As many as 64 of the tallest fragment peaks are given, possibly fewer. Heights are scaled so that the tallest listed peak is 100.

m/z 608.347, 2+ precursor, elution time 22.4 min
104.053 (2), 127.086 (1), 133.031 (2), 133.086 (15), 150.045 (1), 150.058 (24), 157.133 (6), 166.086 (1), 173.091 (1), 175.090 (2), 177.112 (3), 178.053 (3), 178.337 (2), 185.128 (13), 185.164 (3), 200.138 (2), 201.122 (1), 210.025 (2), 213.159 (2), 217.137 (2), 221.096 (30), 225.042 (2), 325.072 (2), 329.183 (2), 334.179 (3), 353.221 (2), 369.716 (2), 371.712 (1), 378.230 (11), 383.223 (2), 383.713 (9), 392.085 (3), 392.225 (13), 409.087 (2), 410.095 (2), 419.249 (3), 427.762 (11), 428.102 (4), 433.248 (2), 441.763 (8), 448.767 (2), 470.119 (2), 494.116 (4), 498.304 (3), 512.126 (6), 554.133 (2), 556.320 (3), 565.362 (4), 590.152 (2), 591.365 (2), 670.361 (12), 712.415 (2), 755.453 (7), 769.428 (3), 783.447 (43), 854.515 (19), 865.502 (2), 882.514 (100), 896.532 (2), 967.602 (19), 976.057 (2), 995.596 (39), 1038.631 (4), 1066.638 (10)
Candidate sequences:
  ANRLTNLVIAM - 99%
Theoretical neutral mass: 1214.6805 Da | Share of listed intensity explained: 75% | Backbone bonds with an ion: 6 of 10 | Organism: Homo sapiens | Observed mass: 1214.679 Da | Order taken from the database: A1-T5
Assigned peaks:
104.053 2 Imm-M
127.086 1 ?
133.031 2 ?
133.086 15 ?
150.045 1 ?
150.058 24 y1
157.133 6 internal IA-CO
166.086 1 ?
173.091 1 ?
175.090 2 ?
177.112 3 ?
178.053 3 ?
178.337 2 ?
185.128 13 internal IA
185.164 3 internal LV-CO
200.138 2 ?
201.122 1 ?
210.025 2 ?
213.159 2 internal LV
217.137 2 ?
221.096 30 y2
225.042 2 ?
325.072 2 ?
329.183 2 internal LTN
334.179 3 y3
353.221 2 ?
369.716 2 ?
371.712 1 ?
378.230 11 ?
383.223 2 b7-H2O^2+
383.713 9 b7-NH3^2+
392.085 3 ?
392.225 13 b7^2+
409.087 2 ?
410.095 2 ?
419.249 3 ?
427.762 11 ?
428.102 4 ?
433.248 2 y4
441.763 8 b8^2+
448.767 2 ?
470.119 2 ?
494.116 4 ?
498.304 3 b9^2+
512.126 6 ?
554.133 2 ?
556.320 3 b5
565.362 4 ?
590.152 2 ?
591.365 2 ?
670.361 12 b6
712.415 2 ?
755.453 7 a7
769.428 3 ?
783.447 43 b7
854.515 19 a8
865.502 2 ?
882.514 100 b8
896.532 2 ?
967.602 19 a9
976.057 2 ?
995.596 39 b9
1038.631 4 ?
1066.638 10 b10

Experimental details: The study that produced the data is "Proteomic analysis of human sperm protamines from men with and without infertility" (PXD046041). The sample was sourced from Homo sapiens. Experimental condition: material: sperm; extract: acid-extracted protamines, gel bands of protamine 1 and 2. The proteins were cleaved with chymotrypsin. MS/MS acquired on Orbitrap Fusion Lumos.